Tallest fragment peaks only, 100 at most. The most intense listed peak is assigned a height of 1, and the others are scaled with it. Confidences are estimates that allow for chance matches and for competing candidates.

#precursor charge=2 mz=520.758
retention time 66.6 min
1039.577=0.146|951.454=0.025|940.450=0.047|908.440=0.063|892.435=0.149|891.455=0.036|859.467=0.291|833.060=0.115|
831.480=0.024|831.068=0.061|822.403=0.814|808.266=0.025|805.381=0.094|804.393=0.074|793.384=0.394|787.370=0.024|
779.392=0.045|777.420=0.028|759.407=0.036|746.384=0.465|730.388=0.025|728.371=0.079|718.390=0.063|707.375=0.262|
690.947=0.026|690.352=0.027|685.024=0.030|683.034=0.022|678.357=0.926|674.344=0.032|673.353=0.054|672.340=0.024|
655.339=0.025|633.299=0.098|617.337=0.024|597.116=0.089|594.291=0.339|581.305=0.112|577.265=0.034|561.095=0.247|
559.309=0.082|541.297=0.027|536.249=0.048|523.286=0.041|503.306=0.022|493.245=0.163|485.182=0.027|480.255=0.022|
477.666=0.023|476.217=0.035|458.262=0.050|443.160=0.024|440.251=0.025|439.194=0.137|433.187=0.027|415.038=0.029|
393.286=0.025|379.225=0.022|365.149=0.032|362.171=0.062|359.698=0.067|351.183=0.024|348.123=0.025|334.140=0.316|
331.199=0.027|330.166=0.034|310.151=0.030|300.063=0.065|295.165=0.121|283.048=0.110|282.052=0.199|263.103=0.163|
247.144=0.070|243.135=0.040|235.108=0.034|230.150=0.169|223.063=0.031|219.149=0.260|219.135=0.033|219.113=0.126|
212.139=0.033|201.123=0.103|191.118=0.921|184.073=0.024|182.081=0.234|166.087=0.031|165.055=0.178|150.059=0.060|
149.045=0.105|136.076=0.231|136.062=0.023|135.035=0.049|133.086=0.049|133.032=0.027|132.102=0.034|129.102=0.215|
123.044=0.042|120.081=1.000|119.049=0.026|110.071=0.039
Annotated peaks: 150.059 [y1 +M] | 365.149 [y3 +TN] | 493.245 [y4 +K] | 594.291 [y5 +T] | 707.375 [y6 +L] | 822.403 [y7 +D] | 219.113 [b2 +AF] | 334.140 [b3 +D] | 777.420 [b7] | 891.455 [b8 +N] | 348.123 [y3-NH3] | 476.217 [y4-NH3] | 577.265 [y5-NH3] | 690.352 [y6-NH3] | 804.393 [y7-H2O] | 805.381 [y7-NH3] | 951.454 [y8-H2O] | 759.407 [b7-H2O] | 191.118 [a2] | 330.166 [int DLT] | 331.199 [int TKT] | 458.262 [int DLTK] | 120.081 [immonium F]
First choice: AFDLTKTNM (prob. 0.99)
Chemical formula: C45H73N11O15S
Theoretical neutral mass: 1039.5008 Da
Share of listed intensity explained: 39%
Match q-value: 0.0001
Neutral mass: 1039.501 Da
Looks chimeric with: TAHEPPLLY/2 at m/z 520.78, with 182.081 [y1] | 295.165 [y2] | 310.151 [b3] | 439.194 [b4] | 536.249 [b5] | 633.299 [b6] | 746.384 [b7] | 859.467 [b8]

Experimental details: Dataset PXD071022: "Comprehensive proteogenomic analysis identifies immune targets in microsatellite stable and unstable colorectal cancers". The sample comes from Homo sapiens. Sample conditions: material: primary tumor tissue (sigmoid colon); clinical group: colon adenocarcinoma; extract: HLA class I peptides (W6/32 immunoprecipitation). Take into account that no protease digestion was applied to these peptides. Spectra were acquired on Orbitrap Ascend.